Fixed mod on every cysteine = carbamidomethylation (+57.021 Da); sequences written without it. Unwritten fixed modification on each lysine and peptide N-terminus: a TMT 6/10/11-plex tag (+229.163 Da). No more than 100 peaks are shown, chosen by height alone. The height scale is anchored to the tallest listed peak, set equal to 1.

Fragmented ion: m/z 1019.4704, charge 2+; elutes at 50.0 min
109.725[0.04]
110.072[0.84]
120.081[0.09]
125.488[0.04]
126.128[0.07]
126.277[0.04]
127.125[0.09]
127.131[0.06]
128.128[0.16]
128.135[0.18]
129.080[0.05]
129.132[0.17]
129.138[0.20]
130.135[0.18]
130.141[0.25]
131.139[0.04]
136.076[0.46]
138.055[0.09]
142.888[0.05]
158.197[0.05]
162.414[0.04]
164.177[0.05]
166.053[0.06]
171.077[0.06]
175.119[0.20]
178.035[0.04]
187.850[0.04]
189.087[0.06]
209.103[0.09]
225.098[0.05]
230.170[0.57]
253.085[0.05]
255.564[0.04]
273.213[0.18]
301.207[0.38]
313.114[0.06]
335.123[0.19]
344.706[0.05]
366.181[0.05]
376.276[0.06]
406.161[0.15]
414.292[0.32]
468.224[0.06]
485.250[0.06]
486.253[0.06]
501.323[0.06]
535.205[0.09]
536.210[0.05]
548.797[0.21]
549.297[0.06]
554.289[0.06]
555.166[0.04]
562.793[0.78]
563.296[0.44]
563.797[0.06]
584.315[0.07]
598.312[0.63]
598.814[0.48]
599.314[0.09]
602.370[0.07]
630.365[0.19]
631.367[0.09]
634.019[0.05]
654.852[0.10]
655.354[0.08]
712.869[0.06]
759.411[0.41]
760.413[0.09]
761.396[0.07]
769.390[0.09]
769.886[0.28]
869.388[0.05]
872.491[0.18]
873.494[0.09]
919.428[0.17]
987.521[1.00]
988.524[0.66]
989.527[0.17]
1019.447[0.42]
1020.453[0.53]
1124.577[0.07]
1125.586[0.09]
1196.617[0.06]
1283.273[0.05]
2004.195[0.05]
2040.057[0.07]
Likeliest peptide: AISEELDHALNDM[+15.9949]TSM[+15.9949] (confidence 99%)
Theoretical neutral mass: 2036.9234 Da
Intensity explained: 68%
Bonds covered: 13 of 15
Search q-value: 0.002
Protein match: Tropomyosin 1, alpha (Tpm1, Q8BSH3)
Position in protein: 269-284
Species: Mus musculus
Observed mass: 2036.926 Da
Stretches of unproven order: N11-D12, M13-T14
Peaks accounted for: 166.053 (y1) | 253.085 (y2) | 301.207 (b1) | 414.292 (b2) | 501.323 (b3) | 630.365 (b4) | 759.411 (b5) | 872.491 (b6) | 987.521 (b7) | 1124.577 (b8) | 562.793 (b8(2+)) | 598.312 (b9(2+)) | 654.852 (b10(2+)) | 769.390 (b12(2+)) | 189.087 (y2-64) | 273.213 (a1) | 602.370 (a4) | 209.103 (internal-HA) | 110.072 (imm. H) | 230.170 (intact tag) | 126.128 (tag reporter) | 127.125 (tag reporter) | 127.131 (tag reporter) | 128.128 (tag reporter) | 128.135 (tag reporter) | 129.132 (tag reporter) | 129.138 (tag reporter) | 130.135 (tag reporter) | 130.141 (tag reporter) | 131.139 (tag reporter) | 563.296 (b8(2+) 13C) | 563.797 (b8(2+) 13C2) | 598.814 (b9(2+) 13C) | 599.314 (b9(2+) 13C2) | 631.367 (b4 13C) | 655.354 (b10(2+) 13C) | 760.413 (b5 13C) | 873.494 (b6 13C) | 988.524 (b7 13C) | 989.527 (b7 13C2) | 1125.586 (b8 13C)

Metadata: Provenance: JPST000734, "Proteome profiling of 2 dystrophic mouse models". Sample: Mus musculus. Recorded for this sample: strain: C57BL/6 background; material: tibialis anterior muscle; health: mixed: healthy and Duchenne muscular dystrophy models; time: 16 weeks of age; multiplexed genotypes: wild type, mdx, mdx52 (3 mice each); fraction: IEF fraction 01. For digestion, trypsin was used. The peptide ions were fragmented by HCD; the mass spectrometer was Q Exactive.